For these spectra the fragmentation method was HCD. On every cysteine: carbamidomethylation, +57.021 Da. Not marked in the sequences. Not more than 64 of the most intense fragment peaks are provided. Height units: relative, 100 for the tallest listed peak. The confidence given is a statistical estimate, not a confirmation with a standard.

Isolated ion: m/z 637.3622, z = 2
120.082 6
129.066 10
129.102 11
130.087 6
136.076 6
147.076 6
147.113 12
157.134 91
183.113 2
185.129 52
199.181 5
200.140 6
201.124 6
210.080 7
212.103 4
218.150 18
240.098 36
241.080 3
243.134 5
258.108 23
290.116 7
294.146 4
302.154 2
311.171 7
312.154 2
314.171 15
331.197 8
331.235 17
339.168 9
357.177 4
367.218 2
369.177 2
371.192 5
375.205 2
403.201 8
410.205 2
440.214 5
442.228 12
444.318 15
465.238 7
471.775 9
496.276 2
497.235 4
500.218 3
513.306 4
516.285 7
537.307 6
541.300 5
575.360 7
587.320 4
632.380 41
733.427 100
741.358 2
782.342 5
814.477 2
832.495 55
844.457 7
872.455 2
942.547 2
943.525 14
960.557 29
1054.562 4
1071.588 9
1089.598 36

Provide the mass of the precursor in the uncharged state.
The neutral mass is 1272.710 Da, from (m/z − 1.00728) × 2.

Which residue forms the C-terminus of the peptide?
That is lysine (K).

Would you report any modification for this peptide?
None.

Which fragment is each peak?
147.113 is y1, 218.150 is y2, 331.235 is y3, 444.318 is y4, 575.360 is y5, 632.380 is y6, 733.427 is y7, 367.218 is y7^2, 832.495 is y8, 960.557 is y9, 1089.598 is y10, 185.129 is b2, 314.171 is b3, 442.228 is b4, 541.300 is b5, 129.102 is y1-H2O, 130.087 is y1-NH3, 200.140 is y2-H2O, 201.124 is y2-NH3, 942.547 is y9-H2O, 943.525 is y9-NH3, 471.775 is y9-H2O^2, 1071.588 is y10-H2O, 157.134 is a2, 513.306 is a5, 240.098 is int. EQ-H2O, 243.134 is int. IE, 258.108 is int. EQ, 290.116 is int. TGM, 302.154 is int. GML, 339.168 is int. EQV-H2O, 357.177 is int. EQV, 371.192 is int. IEQ, 403.201 is int. TGML

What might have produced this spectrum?
1. AIEQVTGMLLAK (0.99)

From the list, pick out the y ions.
y1, y2, y3, y4, y5, y6, y7, y8, y9 and y10.

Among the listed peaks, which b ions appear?
b2, b3, b4 and b5.

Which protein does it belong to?
Heat shock 70 kDa protein 4L (HSPA4L, O95757), residues 113 to 124.